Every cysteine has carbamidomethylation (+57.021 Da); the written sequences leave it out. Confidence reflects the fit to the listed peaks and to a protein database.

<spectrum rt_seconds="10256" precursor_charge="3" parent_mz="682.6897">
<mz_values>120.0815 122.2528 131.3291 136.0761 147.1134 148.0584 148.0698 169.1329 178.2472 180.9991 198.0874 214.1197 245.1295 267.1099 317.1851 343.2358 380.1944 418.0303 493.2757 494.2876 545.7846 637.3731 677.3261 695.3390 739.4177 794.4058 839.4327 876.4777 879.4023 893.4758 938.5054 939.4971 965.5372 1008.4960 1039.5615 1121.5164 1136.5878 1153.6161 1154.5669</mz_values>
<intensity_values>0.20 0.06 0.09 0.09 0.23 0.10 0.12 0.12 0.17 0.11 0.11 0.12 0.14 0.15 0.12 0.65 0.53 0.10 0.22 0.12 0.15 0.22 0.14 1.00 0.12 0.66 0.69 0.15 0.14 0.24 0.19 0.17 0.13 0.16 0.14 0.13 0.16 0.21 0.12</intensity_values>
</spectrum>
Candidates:
1. [Acetyl]-SHIISDVVNTVSDFFPVK: 0.99
Theoretical neutral mass: 2045.0470 Da
Matched intensity: 65%
Bonds covered: 11 of 17
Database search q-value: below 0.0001
From protein: Transmembrane protein 256 homolog (CELE_Y106G6H.8, Q9U2Z9)
Protein positions: 2-19
Organism: Caenorhabditis elegans
Observed mass: 2045.047 Da
Interpreted peaks: imm. F (120.0815), y1 (147.1134), internal VN (214.1197), internal FP (245.1295), b2 (267.1099), y3 (343.2358), b3 (380.1944), b4 (493.2757), b10-18^2 (545.7846), y5 (637.3731), b6-18 (677.3261), b6 (695.3390), b7 (794.4058), y7 (839.4327), b8 (893.4758), y8 (938.5054)

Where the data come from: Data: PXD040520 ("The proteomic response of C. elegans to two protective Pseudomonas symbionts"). Source species: Caenorhabditis elegans. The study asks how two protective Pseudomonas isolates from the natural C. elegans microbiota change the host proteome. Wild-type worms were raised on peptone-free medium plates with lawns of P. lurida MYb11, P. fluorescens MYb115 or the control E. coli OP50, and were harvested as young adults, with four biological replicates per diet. Sample details: material: whole body; genotype: wild type; treatment: Escherichia coli OP50 (control); time: 12 h post L4 (young adult); medium: peptone-free medium plates. The protease used was trypsin. Acquired on Orbitrap Fusion Lumos with HCD.